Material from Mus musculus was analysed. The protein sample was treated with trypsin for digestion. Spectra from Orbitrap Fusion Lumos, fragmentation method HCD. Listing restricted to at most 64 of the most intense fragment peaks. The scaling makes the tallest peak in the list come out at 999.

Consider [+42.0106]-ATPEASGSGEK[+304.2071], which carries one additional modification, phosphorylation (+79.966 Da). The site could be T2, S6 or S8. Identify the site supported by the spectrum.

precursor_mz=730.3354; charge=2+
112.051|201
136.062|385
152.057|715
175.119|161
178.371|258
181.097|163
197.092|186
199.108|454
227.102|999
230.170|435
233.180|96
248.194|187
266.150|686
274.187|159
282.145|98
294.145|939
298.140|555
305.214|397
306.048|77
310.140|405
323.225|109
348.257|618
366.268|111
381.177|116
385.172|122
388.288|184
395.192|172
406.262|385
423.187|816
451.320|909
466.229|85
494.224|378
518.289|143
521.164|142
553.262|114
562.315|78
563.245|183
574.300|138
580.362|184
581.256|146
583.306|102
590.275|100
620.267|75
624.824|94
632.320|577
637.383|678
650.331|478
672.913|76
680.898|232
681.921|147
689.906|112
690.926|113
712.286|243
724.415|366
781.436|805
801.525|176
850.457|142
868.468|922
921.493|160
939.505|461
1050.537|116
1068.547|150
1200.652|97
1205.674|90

The answer is T2, corresponding to [+42.0106]-AT[+79.9663]PEASGSGEK[+304.2071]. For y6 at 868.468, y7 at 939.505 and y8 at 1068.547, T2 gives a match and placement on S6 gives none. The ions y5 at 781.436, y6 at 868.468 and y7 at 939.505 fit T2 and not S8.

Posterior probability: 0.99
Assignments: b2-98 (197.092), int. PE-28 (199.108), int. PE (227.102), b3-98 (294.145), int. PEA (298.140), intact tag (305.214), int. PEAS (385.172), b4-98 (423.187), y1 (451.320), b5-98 (494.224), b4 (521.164), y9-18^2 (574.300), y2 (580.362), b6-98 (581.256), y9^2 (583.306), y10-98^2 (624.824), y3 (637.383), y4 (724.415), y5 (781.436), y6-18 (850.457), y6 (868.468), y7-18 (921.493), y7 (939.505), y8-18 (1050.537), y8 (1068.547)